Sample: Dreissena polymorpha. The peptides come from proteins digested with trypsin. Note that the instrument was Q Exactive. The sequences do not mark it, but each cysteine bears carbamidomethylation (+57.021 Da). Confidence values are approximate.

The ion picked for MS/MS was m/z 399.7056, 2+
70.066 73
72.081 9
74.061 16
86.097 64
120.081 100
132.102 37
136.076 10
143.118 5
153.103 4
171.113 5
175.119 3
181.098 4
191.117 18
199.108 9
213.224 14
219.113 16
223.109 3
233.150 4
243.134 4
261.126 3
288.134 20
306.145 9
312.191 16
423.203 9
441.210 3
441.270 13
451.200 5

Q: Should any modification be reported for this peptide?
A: No reportable modification.

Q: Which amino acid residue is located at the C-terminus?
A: Residue: leucine or isoleucine (L/I).

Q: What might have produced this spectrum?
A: FASYPTL [85%]

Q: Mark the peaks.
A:
| m/z | ion |
|---|---|
| 70.066 | P immonium |
| 74.061 | T immonium |
| 86.097 | L/I immonium |
| 120.081 | F immonium |
| 132.102 | y_1 |
| 136.076 | Y immonium |
| 171.113 | int PT-CO |
| 181.098 | int PT-H2O |
| 191.117 | a_2 |
| 199.108 | int PT |
| 219.113 | b_2 |
| 233.150 | y_2 |
| 261.126 | int YP |
| 288.134 | b_3-H2O |
| 306.145 | b_3 |
| 312.191 | y_3-H2O |
| 451.200 | b_4-H2O |